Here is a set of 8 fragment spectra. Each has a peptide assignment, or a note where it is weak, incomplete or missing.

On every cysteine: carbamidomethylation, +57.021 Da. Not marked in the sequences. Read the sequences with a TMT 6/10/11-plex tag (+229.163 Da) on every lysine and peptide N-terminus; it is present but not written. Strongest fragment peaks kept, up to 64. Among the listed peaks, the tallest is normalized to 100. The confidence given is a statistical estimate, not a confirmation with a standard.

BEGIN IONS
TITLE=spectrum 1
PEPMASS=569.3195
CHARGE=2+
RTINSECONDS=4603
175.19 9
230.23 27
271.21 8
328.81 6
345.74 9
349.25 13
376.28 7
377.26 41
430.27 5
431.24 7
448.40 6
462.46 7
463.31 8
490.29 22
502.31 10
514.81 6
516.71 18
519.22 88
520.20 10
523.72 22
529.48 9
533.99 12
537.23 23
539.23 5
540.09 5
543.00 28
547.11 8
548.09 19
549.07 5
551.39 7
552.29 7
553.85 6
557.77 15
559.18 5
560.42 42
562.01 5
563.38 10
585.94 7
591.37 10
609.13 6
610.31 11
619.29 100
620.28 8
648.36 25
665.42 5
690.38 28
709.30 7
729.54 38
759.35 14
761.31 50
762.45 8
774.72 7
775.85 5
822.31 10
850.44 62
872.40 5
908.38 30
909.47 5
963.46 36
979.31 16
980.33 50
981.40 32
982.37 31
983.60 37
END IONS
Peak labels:
175.19 y1
519.22 y4
648.36 y5
761.31 y6
377.26 b1
490.29 b2
619.29 b3
690.38 b4
850.44 b5
963.46 b6
271.21 y2-NH3
430.27 y3-H2O
431.24 y3-NH3
502.31 y4-NH3
349.25 a1
591.37 a3
560.42 precursor-H2O 2+
520.20 y4 isotope
620.28 b3 isotope
762.45 y6 isotope
Candidate: FIEACLR 90%
Formula: C48[13C]4H85N12[15N]O13S
Organism: Mus musculus
Observed mass: 1136.624 Da

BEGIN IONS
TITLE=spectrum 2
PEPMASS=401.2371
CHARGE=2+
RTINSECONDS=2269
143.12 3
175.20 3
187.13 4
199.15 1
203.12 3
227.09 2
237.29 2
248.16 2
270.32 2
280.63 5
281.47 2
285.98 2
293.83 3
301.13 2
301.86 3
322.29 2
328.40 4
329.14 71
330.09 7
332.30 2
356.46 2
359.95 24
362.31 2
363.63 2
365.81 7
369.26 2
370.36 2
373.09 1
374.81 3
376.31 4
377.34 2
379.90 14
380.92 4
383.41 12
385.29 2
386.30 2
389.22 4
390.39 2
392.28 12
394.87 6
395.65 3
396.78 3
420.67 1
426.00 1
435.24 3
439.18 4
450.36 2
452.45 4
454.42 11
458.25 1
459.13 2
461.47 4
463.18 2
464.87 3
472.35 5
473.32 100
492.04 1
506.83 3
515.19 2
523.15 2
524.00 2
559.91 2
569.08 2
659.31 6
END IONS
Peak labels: -
Candidate: unidentified
Observed mass: 800.460 Da

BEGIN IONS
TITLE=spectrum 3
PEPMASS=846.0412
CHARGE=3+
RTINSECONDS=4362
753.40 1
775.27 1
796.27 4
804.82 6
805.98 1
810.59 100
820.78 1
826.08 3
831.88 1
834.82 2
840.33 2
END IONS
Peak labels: -
Candidate: none found
Observed mass: 2535.102 Da

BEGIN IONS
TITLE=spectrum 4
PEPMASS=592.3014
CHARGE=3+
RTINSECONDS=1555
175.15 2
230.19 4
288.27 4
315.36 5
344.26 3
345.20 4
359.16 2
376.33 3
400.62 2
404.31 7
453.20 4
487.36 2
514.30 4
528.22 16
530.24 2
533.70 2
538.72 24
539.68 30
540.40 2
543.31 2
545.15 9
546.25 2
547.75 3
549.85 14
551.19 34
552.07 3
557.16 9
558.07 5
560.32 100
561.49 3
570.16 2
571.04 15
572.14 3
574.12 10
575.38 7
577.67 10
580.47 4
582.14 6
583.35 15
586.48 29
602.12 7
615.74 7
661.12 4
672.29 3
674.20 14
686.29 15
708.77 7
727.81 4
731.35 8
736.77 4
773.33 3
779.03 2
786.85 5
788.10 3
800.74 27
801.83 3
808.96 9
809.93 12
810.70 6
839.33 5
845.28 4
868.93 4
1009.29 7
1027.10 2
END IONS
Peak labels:
175.15 y1
661.12 y5
551.19 y9 2+
615.74 y10 2+
708.77 y12 2+
359.16 b1
545.15 b3
674.20 b4
845.28 b6
686.29 b10 2+
736.77 b11 2+
800.74 b12 2+
586.48 precursor-H2O 3+
546.25 b3 isotope
Candidate: EGEENGLRQETQR 98%
Formula: C68[13C]4H120N23[15N]O28
Organism: Mus musculus
Observed mass: 1773.882 Da

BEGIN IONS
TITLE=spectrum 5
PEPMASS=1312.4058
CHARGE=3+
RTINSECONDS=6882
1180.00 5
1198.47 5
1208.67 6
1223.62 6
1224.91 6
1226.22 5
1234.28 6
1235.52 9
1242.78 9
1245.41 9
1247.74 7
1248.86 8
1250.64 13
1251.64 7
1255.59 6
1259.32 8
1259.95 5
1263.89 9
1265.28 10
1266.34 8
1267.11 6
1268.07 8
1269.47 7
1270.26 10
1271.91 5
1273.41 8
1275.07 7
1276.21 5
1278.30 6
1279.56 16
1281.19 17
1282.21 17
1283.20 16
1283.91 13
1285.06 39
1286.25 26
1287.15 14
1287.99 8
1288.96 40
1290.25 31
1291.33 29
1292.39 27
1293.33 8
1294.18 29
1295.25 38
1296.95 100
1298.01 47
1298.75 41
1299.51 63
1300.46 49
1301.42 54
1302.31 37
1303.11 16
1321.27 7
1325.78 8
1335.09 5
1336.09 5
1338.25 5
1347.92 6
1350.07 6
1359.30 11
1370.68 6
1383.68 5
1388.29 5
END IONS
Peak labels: -
Candidate: no confident match
Observed mass: 3934.196 Da

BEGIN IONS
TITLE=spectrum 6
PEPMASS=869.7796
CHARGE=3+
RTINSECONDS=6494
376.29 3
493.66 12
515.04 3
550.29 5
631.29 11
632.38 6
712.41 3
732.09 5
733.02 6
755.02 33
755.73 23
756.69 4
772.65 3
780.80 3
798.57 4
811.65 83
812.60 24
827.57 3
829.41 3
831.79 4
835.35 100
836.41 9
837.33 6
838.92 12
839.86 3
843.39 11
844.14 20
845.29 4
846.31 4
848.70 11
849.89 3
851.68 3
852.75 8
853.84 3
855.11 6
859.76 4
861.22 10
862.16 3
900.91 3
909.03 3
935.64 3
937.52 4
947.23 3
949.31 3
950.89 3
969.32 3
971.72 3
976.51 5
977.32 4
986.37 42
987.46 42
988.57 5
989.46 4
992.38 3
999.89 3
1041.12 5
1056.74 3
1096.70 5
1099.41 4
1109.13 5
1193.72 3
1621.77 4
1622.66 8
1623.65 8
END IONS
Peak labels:
376.29 y1
631.29 y4
986.37 y7
493.66 y7 2+
550.29 y8 2+
976.51 b7
755.02 b13 2+
1621.77 b14
811.65 b14 2+
632.38 y4 isotope
Candidate: NGMTVLMMGSADALPEEPSAK 90%
Formula: C105[13C]8H189N25[15N]2O36S3
Organism: Mus musculus
Observed mass: 2606.317 Da

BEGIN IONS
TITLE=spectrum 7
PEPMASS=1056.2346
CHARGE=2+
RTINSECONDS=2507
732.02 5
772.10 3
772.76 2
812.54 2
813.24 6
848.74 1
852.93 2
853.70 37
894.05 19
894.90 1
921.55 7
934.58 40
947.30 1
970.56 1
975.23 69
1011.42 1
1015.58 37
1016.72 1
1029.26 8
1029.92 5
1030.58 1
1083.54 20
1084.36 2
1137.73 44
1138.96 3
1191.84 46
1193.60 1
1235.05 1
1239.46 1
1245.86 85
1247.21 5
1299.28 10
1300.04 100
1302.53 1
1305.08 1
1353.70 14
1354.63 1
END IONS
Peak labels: -
Candidate: unassigned
Observed mass: 2110.455 Da

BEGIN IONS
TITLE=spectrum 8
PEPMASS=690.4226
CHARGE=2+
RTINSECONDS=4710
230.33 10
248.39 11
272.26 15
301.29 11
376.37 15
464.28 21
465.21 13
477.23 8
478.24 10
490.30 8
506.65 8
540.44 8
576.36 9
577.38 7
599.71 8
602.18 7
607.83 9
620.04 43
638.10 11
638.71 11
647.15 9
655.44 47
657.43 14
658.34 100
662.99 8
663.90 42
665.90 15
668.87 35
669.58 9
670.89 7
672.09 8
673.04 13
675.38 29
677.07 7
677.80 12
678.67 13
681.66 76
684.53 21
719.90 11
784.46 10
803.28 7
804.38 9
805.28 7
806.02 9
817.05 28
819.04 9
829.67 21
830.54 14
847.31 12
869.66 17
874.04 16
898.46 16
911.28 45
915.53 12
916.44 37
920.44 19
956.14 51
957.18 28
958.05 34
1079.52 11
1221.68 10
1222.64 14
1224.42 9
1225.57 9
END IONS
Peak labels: -
Candidate: unassigned
Observed mass: 1378.831 Da

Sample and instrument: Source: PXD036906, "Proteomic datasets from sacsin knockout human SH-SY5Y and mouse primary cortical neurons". The material is from Mus musculus. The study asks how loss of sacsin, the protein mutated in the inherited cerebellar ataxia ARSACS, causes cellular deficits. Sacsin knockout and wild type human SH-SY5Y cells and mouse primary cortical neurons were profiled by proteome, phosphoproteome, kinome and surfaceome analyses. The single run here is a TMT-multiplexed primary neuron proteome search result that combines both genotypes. Proteolysis was carried out with trypsin. The method of fragmentation was CID. Fragment m/z values are accurate only to about 0.5.